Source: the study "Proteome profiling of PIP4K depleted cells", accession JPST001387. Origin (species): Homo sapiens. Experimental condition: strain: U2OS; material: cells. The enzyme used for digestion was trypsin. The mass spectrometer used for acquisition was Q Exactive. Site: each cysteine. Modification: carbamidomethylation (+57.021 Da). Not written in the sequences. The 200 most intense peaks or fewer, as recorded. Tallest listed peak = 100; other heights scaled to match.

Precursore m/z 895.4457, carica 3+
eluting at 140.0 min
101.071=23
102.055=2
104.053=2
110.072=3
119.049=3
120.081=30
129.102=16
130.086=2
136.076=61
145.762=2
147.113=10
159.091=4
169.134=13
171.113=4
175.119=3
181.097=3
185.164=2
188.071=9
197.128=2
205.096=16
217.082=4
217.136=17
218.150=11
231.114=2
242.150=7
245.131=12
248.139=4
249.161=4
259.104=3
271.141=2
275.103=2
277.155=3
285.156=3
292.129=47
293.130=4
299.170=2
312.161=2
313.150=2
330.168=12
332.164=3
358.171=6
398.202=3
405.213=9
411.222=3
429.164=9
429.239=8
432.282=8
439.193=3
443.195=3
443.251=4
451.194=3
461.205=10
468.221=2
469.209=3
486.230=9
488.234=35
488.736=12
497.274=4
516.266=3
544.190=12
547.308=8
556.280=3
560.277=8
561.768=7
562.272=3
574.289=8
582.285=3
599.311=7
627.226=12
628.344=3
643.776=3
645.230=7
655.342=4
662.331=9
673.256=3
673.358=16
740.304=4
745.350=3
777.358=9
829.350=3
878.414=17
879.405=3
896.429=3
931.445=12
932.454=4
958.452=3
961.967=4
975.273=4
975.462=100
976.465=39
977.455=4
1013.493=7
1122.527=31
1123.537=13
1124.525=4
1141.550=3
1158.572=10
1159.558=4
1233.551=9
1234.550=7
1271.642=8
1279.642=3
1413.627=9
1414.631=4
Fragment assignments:
imm Q: 101.071
imm E: 102.055
imm M: 104.053
imm F: 120.081
y1-H2O: 129.102
y1-NH3: 130.086
imm Y: 136.076
y1: 147.113
internal-SE: 217.082
a2: 217.136
y2: 218.150
internal-QI: 242.150
b2: 245.131
internal-IY-CO: 249.161
internal-SNG: 259.104
internal-NGV: 271.141
internal-IY: 277.155
internal-GVQ: 285.156
internal-YQ: 292.129
internal-YQ iso1: 293.130
b3: 332.164
internal-VSNG: 358.171
internal-QIY: 405.213
internal-PTDD: 429.164
y4: 432.282
b4-H2O: 443.195
b4: 461.205
y9²⁺: 488.234
y9²⁺ iso1: 488.736
internal-PTDDD: 544.190
y5: 547.308
b5-H2O: 556.280
y10²⁺: 561.768
y10²⁺ iso1: 562.272
b5: 574.289
internal-PTDDDT: 645.230
b6-H2O: 655.342
y6: 662.331
b6: 673.358
y7: 777.358
y8: 878.414
b9: 931.445
b9 iso1: 932.454
y9: 975.462
y9 iso1: 976.465
b10-NH3: 1013.493
y10: 1122.527
y10 iso1: 1123.537
b11-NH3: 1141.550
b11: 1158.572
y11-NH3: 1233.551
y11-NH3 iso1: 1234.550
Top hit: LMSELVSNGVQIYQFPTDDDTIAK
Match confidence: very high
Close rivals: none found
Modifications: none
Formula: C118H186N28O41S
Intensity explained: 75%
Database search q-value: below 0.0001
Organism: Homo sapiens
Neutral mass: 2683.315 Da